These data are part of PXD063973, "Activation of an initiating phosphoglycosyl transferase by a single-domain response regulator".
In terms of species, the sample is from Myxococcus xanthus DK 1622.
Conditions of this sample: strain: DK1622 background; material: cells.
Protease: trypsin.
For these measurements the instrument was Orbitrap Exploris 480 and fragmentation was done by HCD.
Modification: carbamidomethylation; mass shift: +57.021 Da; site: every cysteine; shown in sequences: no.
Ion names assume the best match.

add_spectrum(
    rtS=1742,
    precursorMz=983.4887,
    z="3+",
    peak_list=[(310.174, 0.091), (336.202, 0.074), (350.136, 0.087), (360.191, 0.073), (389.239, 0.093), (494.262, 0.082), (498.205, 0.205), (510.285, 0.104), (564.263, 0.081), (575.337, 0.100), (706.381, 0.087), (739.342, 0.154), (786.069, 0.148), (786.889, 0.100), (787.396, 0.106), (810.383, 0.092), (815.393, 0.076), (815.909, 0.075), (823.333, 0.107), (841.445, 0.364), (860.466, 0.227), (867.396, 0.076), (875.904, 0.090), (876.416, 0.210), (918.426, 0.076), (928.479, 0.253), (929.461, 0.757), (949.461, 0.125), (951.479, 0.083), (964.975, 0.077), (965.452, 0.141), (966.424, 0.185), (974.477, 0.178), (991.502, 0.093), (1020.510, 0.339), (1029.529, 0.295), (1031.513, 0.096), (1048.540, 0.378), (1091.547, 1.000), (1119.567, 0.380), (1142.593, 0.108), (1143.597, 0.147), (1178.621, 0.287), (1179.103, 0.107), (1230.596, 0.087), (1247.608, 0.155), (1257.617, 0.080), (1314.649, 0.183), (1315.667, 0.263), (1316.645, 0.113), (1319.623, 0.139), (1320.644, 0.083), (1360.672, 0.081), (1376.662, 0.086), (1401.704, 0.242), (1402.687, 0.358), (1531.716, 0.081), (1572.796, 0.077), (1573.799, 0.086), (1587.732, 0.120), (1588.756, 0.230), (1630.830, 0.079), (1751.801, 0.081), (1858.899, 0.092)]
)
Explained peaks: y3+ +IEK at 389.239, y5+ +SV at 575.337, y8+ +GEV at 860.466, y9+ +M at 991.502, y10+ +G at 1048.540, y11+ +A at 1119.567, y12+ +Q at 1247.608, y15+ +PDL at 1572.796, y15++ at 786.889, y18++ +PMG at 929.461, y19++ +A at 964.975, b3+ +VHV at 336.202, b6+ +IQE at 706.381, b8+ +DQ at 949.461, b9+ +A at 1020.510, b10+ +A at 1091.547, b12+ +PM at 1319.623, b13+ +G at 1376.662, b15+ +PD at 1588.756, y9-NH3+ at 974.477, y10-NH3+ at 1031.513, y12-NH3+ at 1230.596, y15++ M+1 at 787.396, y15+ M+1 at 1573.799
Leading candidate: VHVIQEDQAAPMGPDLQAGMGEVSVIEK, high, 99%
Modifications: none
Monoisotopic mass: 2947.4419 Da
Precursor mass error: +0.8 ppm
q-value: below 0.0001
Taxon: Myxococcus xanthus
Neutral mass: 2947.444 Da
Stretches of unproven order: V1-V3, I4-E6, D7-Q8, P11-M12, P14-D15, G21-V23, S24-V25, I26-K28